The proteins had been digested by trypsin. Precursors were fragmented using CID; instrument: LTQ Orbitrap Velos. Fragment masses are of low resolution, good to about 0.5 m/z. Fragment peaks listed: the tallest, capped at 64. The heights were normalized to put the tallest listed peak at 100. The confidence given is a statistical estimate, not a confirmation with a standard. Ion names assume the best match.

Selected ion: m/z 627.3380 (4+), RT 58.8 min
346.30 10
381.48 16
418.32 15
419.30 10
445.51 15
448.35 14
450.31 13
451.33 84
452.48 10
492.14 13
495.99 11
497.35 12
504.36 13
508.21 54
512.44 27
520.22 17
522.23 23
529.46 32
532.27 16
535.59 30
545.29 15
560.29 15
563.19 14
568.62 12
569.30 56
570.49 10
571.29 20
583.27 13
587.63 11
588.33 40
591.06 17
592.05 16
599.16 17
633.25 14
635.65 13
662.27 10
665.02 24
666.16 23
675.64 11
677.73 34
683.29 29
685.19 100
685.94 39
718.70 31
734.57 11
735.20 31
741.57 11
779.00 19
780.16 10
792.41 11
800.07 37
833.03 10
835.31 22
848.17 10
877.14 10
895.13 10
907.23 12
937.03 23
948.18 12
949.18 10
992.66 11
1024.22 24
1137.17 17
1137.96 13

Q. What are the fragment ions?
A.
ion	m/z
y1 +K(itraq8)	451.33
y2 +A	522.23
y5 +QEQ	907.23
y6²⁺ +Y	535.59
y7²⁺ +A	571.29
y8²⁺ +E	635.65
y9²⁺ +V	685.19
b2 +(itraq8)-NI	532.27
b3 +T	633.25
b5 +FD	895.13
b6 +E	1024.22
b7²⁺ +L	569.30
b9²⁺ +VE	683.29
b10²⁺ +A	718.70
b11²⁺ +Y	800.07
y1 isotope	452.48

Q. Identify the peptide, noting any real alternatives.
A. (itraq8)-NITFDELVEAYQEQAK(itraq8)
Estimated confidence: almost certain, 99%

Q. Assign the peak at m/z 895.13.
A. Assignment for m/z 895.13: b5, i.e. the first 5 residues (NITFD), charge 1+.